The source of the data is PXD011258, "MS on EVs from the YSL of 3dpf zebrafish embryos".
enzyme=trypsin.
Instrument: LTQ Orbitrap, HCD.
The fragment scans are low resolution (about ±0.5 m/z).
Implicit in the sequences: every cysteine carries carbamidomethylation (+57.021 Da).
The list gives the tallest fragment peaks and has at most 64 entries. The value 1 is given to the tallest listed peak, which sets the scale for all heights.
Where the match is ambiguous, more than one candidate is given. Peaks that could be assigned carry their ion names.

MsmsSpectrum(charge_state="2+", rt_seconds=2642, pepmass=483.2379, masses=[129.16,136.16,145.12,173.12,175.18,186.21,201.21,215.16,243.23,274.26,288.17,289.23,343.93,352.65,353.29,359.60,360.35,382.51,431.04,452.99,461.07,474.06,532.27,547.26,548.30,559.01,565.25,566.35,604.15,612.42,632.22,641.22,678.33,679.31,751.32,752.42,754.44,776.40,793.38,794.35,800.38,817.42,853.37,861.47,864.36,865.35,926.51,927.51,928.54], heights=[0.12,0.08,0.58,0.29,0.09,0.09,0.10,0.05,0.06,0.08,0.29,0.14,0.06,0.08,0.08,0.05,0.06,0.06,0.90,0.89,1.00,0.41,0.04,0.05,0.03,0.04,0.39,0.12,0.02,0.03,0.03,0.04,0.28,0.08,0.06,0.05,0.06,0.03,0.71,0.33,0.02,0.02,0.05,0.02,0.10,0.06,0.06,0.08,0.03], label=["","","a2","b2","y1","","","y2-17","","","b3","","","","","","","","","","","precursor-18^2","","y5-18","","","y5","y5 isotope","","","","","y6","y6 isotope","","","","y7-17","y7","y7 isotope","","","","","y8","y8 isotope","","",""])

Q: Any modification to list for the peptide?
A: No modification to report.

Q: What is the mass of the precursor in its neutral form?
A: The neutral mass is 964.461 Da, from (m/z − 1.00728) × 2.

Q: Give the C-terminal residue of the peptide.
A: Arginine (R)

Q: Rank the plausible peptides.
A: TADLEFGGR - 99%

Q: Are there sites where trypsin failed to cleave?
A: None present.

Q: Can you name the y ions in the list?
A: y1, y5, y6, y7 and y8.

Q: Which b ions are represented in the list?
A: b2 and b3.